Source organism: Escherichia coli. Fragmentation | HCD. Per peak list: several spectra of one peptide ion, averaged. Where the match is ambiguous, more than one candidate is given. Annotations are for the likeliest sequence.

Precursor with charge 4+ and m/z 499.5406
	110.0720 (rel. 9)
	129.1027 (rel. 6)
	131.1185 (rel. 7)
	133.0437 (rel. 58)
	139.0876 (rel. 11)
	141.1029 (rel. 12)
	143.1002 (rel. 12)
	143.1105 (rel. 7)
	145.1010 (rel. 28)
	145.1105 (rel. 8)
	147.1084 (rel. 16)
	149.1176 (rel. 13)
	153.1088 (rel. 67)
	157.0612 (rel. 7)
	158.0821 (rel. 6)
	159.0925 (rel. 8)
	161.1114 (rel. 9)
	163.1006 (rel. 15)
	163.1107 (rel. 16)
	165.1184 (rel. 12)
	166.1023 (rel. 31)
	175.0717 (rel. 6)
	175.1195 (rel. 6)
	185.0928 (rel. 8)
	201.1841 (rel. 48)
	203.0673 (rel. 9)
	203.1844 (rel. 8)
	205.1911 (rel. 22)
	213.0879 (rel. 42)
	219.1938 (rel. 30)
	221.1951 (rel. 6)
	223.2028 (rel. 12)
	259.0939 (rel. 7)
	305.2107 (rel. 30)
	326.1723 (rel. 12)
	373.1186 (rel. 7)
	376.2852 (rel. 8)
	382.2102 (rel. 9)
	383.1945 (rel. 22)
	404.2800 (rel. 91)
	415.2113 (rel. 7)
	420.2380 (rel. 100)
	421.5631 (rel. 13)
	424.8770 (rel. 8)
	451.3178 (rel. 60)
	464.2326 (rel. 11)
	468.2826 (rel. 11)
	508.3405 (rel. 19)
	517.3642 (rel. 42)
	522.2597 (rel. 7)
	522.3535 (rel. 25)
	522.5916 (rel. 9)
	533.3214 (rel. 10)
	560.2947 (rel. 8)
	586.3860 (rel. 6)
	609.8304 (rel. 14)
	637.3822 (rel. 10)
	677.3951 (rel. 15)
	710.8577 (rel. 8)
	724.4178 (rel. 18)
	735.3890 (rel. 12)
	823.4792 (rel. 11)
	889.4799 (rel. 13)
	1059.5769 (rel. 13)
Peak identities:
451.3178 y1+
522.3535 y2+
637.3822 y3+
724.4178 y4+
823.4792 y5+
404.2800 b1+
517.3642 b2+
677.3951 b3+
889.4799 b5+
1059.5769 b7+
376.2852 a1+
326.1723 PDL internal
373.1186 C[+57.0215]PD internal
383.1945 PDLG internal
415.2113 IVSD internal
133.0437 immonium C(cam)
305.2107 intact tag
Proposed peptides:
1) [+304.2054]-VLC[+57.0215]PDLGIVSDAK[+304.2054] (prob. 0.99)
Calculated monoisotopic mass: 1994.1332 Da | Cleavages seen: 10 of 12 | Source protein: Glyoxylate carboligase (gcl, P0AEP7) | Organism: Escherichia coli | Order not fixed by the main ion series: P4-D5, L6-G7